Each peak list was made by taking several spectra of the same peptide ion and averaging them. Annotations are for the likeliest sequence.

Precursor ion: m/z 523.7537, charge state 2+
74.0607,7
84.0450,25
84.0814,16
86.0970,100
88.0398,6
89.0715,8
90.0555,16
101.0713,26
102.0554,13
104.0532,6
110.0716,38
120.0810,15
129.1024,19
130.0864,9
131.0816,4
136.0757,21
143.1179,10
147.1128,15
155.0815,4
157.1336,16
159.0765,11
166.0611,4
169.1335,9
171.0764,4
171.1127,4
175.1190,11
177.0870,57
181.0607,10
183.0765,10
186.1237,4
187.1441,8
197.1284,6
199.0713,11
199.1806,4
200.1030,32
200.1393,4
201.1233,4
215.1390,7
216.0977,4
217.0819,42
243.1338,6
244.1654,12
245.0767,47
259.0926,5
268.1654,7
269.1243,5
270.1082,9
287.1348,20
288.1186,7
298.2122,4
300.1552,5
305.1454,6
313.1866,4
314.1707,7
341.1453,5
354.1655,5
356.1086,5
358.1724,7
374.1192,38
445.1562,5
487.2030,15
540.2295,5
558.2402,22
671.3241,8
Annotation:
y1 +A	90.0555
y2 +S	177.0870
y3 +Q	305.1454
b2 +DE	245.0767
b3 +E	374.1192
b4 +L	487.2030
b5 +A	558.2402
b6 +L	671.3241
y2-H2O	159.0765
y3-H2O	287.1348
y3-NH3	288.1186
y4-H2O	358.1724
b3-H2O	356.1086
b5-H2O	540.2295
a1	88.0398
a2	217.0819
internal-AQ	200.1030
internal-EL-CO	215.1390
internal-QS	216.0977
internal-EL	243.1338
internal-EE	259.0926
internal-LAL	298.2122
internal-LAQ	313.1866
internal-ELA	314.1707
imm(E-H2O)	84.0450
imm(L/I)	86.0970
imm(Q)	101.0713
imm(E)	102.0554
ID: DEELALAQSA (prob. 0.99)
Modifications: none
Matched intensity: 62%
Cleavages seen: 8 of 9
Species: Escherichia coli
Residues whose order the peaks leave open: D1-E2

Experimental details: The sample was obtained from Escherichia coli. Method used for fragmentation: HCD.